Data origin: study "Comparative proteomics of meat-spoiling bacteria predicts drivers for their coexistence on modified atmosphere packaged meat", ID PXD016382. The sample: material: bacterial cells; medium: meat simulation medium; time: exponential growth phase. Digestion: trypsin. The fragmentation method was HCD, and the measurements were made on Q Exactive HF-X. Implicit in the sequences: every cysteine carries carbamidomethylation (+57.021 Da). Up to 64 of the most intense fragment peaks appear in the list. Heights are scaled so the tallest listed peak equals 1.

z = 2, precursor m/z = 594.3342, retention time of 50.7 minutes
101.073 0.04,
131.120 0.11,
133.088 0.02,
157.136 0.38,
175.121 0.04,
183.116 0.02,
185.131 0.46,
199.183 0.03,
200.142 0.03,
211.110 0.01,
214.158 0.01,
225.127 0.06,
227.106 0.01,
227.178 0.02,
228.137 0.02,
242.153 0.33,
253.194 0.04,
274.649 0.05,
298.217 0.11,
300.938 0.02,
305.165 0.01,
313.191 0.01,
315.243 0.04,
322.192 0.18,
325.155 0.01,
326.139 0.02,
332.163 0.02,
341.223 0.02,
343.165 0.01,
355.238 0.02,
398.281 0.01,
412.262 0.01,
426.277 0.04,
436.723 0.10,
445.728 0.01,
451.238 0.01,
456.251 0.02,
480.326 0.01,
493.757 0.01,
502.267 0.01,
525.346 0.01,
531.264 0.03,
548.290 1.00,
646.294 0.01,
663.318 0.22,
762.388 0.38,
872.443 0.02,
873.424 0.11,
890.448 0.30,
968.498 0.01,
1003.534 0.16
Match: ALLQVDPEFR [secure]
Theoretical neutral mass: 1186.6346 Da; Error: +16.2 ppm; Matched intensity: 91%; Bonds covered: 8 of 9; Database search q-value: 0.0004; Species: Carnobacterium divergens; Precursor neutral mass: 1186.654 Da
Labelled peaks:
548.290 → y4
185.131 → b2
157.136 → a2
762.388 → y6
242.153 → internal LQ
890.448 → y7
663.318 → y5
322.192 → y2
1003.534 → y8
298.217 → b3
873.424 → y7-NH3
436.723 → y7-H2O^2
101.073 → imm. Q
175.121 → y1
426.277 → b4
199.183 → internal LL-CO
531.264 → y4-NH3
200.142 → internal QV-CO
872.443 → y7-H2O
227.178 → internal LL
341.223 → internal LQV
355.238 → internal LLQ
228.137 → internal QV
332.163 → y5^2
456.251 → internal LQVD
493.757 → y8-NH3^2
305.165 → y2-NH3
227.106 → internal PE
525.346 → b5
646.294 → y5-NH3
214.158 → internal LQ-CO
445.728 → y7^2
343.165 → internal QVD
451.238 → y3
398.281 → a4
502.267 → y8^2